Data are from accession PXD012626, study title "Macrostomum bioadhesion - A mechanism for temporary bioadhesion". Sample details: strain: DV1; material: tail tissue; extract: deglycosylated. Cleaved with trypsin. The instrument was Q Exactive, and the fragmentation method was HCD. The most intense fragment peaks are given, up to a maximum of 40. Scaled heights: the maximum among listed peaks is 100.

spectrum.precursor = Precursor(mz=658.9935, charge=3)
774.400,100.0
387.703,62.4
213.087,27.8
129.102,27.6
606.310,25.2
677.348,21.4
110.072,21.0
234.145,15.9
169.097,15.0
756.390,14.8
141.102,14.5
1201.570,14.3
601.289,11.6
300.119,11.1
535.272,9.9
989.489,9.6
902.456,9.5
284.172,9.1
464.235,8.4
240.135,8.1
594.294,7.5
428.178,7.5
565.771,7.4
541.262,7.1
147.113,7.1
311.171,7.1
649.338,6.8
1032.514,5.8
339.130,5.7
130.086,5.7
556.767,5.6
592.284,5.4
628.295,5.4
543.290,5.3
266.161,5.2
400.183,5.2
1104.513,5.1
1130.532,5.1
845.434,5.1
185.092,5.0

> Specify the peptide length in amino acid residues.
The peptide has 20 residues.

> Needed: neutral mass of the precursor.
The neutral mass is 1973.959 Da, from (m/z − 1.00728) × 3.

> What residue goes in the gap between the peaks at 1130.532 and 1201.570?
The gap amounts to 71.038; the matching residue is alanine (A) at residue mass 71.037.

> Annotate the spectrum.
147.113 y1 +K
234.145 y2 +S
464.235 y4 +TE
535.272 y5 +A
606.310 y6 +A
677.348 y7 +A
845.434 y9 +AP
902.456 y10 +G
989.489 y11 +S
1104.513 y12 +D
129.102 b2^2 +KK
774.400 b7
387.703 b7^2
1130.532 b11
565.771 b11^2
1201.570 b12 +A
601.289 b12^2
130.086 y1-NH3
756.390 b7-H2O
556.767 b11-H2O^2
592.284 b12-H2O^2
141.102 AP-CO internal
169.097 AP internal
185.092 PD-CO internal
213.087 PD internal
240.135 APA internal
300.119 PDS internal
311.171 APAA internal
428.178 PDSGA internal
541.262 PAAATE internal

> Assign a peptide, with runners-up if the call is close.
KKTDEATPDSGAPAAATESK
Chance of being right: 99%
Other contenders: n/a

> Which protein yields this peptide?
Calnexin (BOX15_Mlig031555g1, A0A267F7K2), residues 530 to 549 (other genes whose proteins hold it: 1).

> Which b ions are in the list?
b2, b7, b11 and b12.

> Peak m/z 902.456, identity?
The m/z 902.456 peak is y10, meaning the last 10 residues (GAPAAATESK), charge 1+.

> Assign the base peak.
What appears at m/z 774.400 is b7, namely the first 7 residues (KKTDEAT), charge 1+.